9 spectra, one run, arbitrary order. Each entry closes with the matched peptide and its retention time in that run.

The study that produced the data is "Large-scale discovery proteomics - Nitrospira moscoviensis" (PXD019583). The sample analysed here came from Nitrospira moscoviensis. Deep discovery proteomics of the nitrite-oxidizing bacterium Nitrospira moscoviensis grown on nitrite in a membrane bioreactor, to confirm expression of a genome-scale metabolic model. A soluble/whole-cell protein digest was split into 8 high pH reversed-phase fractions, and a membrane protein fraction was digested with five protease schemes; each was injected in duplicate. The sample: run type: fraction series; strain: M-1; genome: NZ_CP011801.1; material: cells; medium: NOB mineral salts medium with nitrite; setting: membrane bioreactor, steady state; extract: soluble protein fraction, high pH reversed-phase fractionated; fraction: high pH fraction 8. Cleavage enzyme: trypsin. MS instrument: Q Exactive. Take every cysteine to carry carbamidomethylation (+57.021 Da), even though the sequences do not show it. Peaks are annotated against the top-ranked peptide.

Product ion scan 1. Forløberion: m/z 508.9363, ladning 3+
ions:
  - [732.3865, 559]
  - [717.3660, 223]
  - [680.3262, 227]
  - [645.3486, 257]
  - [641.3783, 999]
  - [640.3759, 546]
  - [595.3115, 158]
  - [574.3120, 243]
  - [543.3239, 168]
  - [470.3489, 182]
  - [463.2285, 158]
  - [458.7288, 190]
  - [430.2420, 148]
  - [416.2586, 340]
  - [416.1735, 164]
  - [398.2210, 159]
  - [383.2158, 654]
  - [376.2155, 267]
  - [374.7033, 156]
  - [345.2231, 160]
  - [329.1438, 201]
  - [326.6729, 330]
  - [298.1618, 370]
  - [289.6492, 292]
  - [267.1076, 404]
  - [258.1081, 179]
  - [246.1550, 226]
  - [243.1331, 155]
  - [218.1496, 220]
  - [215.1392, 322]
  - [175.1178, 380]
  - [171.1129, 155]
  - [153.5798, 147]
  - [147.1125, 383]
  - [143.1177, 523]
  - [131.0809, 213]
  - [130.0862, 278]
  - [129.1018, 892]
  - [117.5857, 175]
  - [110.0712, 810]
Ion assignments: [(129.1018, "y1-H2O"), (110.0712, "Imm-H"), (732.3865, "y7"), (267.1076, "b2"), (147.1125, "y1"), (130.0862, "y1-NH3"), (645.3486, "y6"), (574.3120, "y5"), (680.3262, "b6"), (218.1496, "y2"), (329.1438, "internal AEQ"), (416.1735, "internal SAEQ")]
Putative peptide: HEKDIGLSAEQVAK (near certain, 99%)
Elution time: 23.4 minutes

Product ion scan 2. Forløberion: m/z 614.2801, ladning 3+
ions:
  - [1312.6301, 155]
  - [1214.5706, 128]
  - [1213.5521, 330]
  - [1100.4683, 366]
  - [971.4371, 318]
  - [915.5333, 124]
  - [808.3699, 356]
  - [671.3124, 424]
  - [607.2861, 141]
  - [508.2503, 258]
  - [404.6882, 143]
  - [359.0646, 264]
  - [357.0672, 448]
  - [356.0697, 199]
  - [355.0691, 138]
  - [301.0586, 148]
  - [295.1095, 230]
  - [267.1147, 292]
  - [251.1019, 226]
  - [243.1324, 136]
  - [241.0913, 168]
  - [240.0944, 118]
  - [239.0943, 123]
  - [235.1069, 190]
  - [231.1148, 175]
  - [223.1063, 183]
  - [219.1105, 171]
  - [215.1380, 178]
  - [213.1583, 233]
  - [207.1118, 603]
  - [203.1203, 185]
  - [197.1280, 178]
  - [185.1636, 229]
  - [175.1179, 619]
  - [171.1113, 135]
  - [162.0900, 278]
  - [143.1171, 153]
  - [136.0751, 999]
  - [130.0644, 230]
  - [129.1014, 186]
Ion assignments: [(136.0751, "Imm-Y"), (175.1179, "y1"), (207.1118, "a2"), (671.3124, "y5"), (1100.4683, "y8"), (808.3699, "y6"), (1213.5521, "y9"), (971.4371, "y7"), (267.1147, "internal YM-CO"), (508.2503, "y4"), (213.1583, "internal VI"), (295.1095, "internal YM"), (185.1636, "internal VI-CO"), (251.1019, "internal SY"), (235.1069, "b2"), (203.1203, "internal MV-CO"), (223.1063, "internal SY-CO"), (215.1380, "internal IE-CO"), (231.1148, "internal MV"), (1312.6301, "y10"), (404.6882, "y6(2+)"), (607.2861, "y9(2+)"), (243.1324, "internal IE")]
Putative peptide: FSYMVIEYHYGFER (near certain, 99%)
Elution time: 79.7 minutes

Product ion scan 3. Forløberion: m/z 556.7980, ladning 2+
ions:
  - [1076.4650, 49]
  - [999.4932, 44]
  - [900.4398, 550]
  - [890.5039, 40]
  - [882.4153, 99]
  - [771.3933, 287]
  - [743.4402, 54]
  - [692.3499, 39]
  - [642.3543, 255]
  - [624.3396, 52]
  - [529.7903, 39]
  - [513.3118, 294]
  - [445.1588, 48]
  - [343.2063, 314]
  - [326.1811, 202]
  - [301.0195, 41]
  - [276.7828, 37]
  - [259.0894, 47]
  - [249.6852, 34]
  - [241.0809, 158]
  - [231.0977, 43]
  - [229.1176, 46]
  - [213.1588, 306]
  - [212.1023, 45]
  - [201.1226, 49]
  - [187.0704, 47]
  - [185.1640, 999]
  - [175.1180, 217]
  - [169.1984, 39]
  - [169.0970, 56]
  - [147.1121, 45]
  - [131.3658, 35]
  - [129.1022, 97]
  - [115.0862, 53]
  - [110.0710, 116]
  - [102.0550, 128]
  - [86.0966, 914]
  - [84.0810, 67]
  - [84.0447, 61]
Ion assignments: [(185.1640, "a2"), (86.0966, "Imm-L/I"), (900.4398, "y8"), (343.2063, "y3"), (213.1588, "b2"), (513.3118, "y5"), (771.3933, "y7"), (642.3543, "y6"), (175.1180, "y1"), (326.1811, "y3-NH3"), (241.0809, "internal EE-H2O"), (102.0550, "Imm-E"), (84.0447, "Imm-E-H2O"), (169.0970, "internal PA"), (624.3396, "y6-H2O"), (201.1226, "internal VE-CO"), (187.0704, "internal EG"), (259.0894, "internal EE"), (229.1176, "internal VE"), (231.0977, "internal EE-CO")]
Putative peptide: LVEEEGLPAR (near certain, 99%)
Elution time: 34.5 minutes

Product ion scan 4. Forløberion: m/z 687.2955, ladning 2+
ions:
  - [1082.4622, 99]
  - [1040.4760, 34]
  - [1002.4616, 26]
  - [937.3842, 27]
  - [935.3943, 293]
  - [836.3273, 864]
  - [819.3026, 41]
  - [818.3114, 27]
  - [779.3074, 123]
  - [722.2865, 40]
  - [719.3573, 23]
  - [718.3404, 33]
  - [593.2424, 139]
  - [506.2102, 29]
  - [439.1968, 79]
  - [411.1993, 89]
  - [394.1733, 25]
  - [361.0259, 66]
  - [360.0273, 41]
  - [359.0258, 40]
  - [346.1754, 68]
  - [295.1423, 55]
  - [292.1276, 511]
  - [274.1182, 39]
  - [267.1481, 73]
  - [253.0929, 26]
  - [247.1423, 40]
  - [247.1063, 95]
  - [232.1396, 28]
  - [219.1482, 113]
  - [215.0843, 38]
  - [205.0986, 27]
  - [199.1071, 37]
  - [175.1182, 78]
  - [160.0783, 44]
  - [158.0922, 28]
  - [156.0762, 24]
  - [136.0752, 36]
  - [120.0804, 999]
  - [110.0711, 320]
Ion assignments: [(120.0804, "Imm-F"), (836.3273, "y8"), (292.1276, "b3"), (935.3943, "y9"), (593.2424, "y5"), (779.3074, "y7"), (219.1482, "internal FV-CO"), (1082.4622, "y10"), (411.1993, "a4"), (439.1968, "b4"), (175.1182, "y1"), (267.1481, "internal FF-CO"), (295.1423, "internal FF"), (819.3026, "y8-NH3"), (247.1423, "internal FV"), (722.2865, "y6"), (274.1182, "b3-H2O"), (506.2102, "y4"), (158.0922, "y1-NH3"), (232.1396, "y2"), (818.3114, "y8-H2O")]
Putative peptide: SGFFVGGESCNGR (near certain, 99%)
Elution time: 41.1 minutes

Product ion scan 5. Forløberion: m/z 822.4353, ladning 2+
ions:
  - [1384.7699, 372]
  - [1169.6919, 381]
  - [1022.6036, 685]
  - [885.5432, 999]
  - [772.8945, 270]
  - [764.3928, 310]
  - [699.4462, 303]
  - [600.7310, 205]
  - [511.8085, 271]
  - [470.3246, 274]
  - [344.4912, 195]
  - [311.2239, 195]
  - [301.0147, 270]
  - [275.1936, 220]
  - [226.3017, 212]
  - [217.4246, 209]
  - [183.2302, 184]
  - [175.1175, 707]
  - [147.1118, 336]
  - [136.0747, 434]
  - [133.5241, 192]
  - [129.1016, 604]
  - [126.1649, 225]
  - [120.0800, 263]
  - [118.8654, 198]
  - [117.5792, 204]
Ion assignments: [(885.5432, "y8"), (175.1175, "y1"), (1022.6036, "y9"), (1169.6919, "y10"), (1384.7699, "y13"), (764.3928, "y14-NH3(2+)"), (699.4462, "y6"), (511.8085, "y9(2+)"), (772.8945, "y14(2+)"), (120.0800, "Imm-F")]
Putative peptide: VCGGTFHSVANLLLR (near certain, 99%)
Elution time: 69.8 minutes

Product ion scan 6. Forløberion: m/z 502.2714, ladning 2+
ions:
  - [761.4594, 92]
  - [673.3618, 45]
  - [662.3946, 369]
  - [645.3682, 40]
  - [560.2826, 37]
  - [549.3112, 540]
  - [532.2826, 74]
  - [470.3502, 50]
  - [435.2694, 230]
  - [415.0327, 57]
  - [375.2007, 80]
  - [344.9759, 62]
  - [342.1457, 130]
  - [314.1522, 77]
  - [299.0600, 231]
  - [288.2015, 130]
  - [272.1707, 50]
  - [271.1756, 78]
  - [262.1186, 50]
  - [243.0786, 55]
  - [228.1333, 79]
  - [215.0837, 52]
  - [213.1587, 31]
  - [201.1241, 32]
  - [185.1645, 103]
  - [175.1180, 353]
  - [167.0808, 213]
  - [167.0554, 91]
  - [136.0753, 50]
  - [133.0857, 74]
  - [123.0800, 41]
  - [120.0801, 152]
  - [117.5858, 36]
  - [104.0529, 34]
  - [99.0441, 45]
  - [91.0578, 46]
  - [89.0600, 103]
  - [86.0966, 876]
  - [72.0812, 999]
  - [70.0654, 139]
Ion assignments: [(72.0812, "Imm-V"), (86.0966, "Imm-L/I"), (549.3112, "y4"), (662.3946, "y5"), (175.1180, "y1"), (435.2694, "y3"), (120.0801, "Imm-F"), (288.2015, "y2"), (342.1457, "b3"), (185.1645, "internal VL-CO"), (761.4594, "y6"), (375.2007, "internal LNF"), (228.1333, "internal LN"), (271.1756, "y2-NH3"), (314.1522, "a3"), (532.2826, "y4-NH3"), (243.0786, "b2"), (215.0837, "a2"), (262.1186, "internal NF"), (645.3682, "y5-NH3"), (104.0529, "Imm-M"), (213.1587, "internal VL")]
Putative peptide: (-17.03)-QMVLNFLR (near certain, 99%)
Elution time: 100.2 minutes

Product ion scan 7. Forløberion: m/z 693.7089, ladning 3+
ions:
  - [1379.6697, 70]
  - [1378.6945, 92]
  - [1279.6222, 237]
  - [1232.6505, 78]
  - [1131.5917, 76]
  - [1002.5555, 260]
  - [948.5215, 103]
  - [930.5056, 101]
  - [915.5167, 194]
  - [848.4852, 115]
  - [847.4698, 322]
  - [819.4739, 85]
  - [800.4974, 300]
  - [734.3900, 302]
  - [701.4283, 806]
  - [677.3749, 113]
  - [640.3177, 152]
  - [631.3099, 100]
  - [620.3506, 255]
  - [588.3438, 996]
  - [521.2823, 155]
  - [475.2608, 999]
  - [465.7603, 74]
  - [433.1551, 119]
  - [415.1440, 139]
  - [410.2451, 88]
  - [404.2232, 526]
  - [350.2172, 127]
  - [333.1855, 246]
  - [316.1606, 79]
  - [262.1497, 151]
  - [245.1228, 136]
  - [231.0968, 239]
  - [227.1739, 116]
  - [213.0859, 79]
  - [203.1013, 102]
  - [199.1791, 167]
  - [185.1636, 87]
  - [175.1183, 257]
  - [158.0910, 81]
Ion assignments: [(475.2608, "y5"), (588.3438, "y6"), (701.4283, "y7"), (404.2232, "y4"), (847.4698, "b9"), (734.3900, "b8"), (800.4974, "y8"), (1002.5555, "y10"), (175.1183, "y1"), (620.3506, "b6"), (333.1855, "y3"), (231.0968, "internal TE"), (1279.6222, "b13"), (915.5167, "y9"), (199.1791, "internal LL-CO"), (521.2823, "b5"), (640.3177, "b13(2+)"), (262.1497, "y2"), (245.1228, "y2-NH3"), (350.2172, "b3"), (433.1551, "internal TESD"), (227.1739, "internal LL"), (677.3749, "b7"), (948.5215, "b10"), (203.1013, "internal TE-CO"), (930.5056, "b10-H2O"), (631.3099, "b13-H2O(2+)"), (1378.6945, "b14"), (185.1636, "a2"), (158.0910, "y1-NH3"), (213.0859, "internal TE-H2O"), (316.1606, "y3-NH3"), (1232.6505, "y12"), (1131.5917, "y11"), (465.7603, "b10-H2O(2+)")]
Putative peptide: VIHNGVGGITESDVLLAAASR (near certain, 99%)
Elution time: 68.6 minutes

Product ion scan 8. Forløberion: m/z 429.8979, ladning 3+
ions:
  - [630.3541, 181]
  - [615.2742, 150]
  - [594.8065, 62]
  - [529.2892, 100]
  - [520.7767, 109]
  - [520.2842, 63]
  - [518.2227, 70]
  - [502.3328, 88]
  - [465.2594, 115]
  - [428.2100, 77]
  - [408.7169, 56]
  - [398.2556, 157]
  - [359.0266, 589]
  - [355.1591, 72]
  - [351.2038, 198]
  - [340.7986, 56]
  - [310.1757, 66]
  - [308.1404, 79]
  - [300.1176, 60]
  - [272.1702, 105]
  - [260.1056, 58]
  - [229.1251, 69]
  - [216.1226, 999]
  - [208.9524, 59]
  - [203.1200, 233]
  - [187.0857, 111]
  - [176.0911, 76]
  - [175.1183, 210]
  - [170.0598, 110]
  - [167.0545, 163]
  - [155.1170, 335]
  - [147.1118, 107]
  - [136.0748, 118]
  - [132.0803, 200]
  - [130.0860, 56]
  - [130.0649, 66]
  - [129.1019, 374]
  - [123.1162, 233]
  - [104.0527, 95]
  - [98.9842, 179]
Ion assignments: [(203.1200, "a2"), (175.1183, "y1"), (351.2038, "y6(2+)"), (465.2594, "y8(2+)"), (520.7767, "y9-NH3(2+)"), (529.2892, "y9(2+)"), (104.0527, "Imm-M"), (520.2842, "y9-H2O(2+)"), (594.8065, "y10(2+)"), (408.7169, "y7(2+)")]
Putative peptide: VMQIDLAEGRR (near certain, 99%)
Elution time: 37.2 minutes

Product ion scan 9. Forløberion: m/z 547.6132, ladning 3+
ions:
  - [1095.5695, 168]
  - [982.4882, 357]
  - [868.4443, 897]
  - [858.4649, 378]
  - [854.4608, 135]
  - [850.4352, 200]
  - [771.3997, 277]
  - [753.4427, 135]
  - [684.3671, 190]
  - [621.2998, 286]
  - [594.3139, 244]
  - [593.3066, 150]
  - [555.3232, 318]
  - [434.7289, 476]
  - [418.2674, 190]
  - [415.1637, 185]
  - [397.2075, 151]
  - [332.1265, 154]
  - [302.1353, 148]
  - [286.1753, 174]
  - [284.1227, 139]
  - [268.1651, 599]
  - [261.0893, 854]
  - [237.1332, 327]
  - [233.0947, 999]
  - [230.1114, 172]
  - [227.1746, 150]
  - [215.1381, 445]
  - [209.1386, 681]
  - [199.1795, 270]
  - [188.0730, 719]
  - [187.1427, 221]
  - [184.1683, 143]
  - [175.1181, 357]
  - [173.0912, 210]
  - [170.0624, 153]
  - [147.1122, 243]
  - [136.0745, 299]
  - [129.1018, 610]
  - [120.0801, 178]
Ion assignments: [(233.0947, "a2"), (868.4443, "y8"), (261.0893, "b2"), (129.1018, "y1-H2O"), (268.1651, "internal ATL-H2O"), (434.7289, "y8(2+)"), (215.1381, "internal TL"), (982.4882, "y9"), (555.3232, "y5"), (621.2998, "internal PSEHGL"), (771.3997, "y7"), (199.1795, "internal LL-CO"), (147.1122, "y1"), (187.1427, "internal TL-CO"), (173.0912, "internal AT"), (850.4352, "y8-H2O"), (418.2674, "y4"), (684.3671, "y6"), (415.1637, "b4-H2O"), (286.1753, "internal ATL"), (1095.5695, "y10"), (332.1265, "b3"), (227.1746, "internal LL"), (302.1353, "internal EAT"), (284.1227, "internal EAT-H2O")]
Putative peptide: MEATLLNPSEHGLTK (near certain, 99%)
Elution time: 46.6 minutes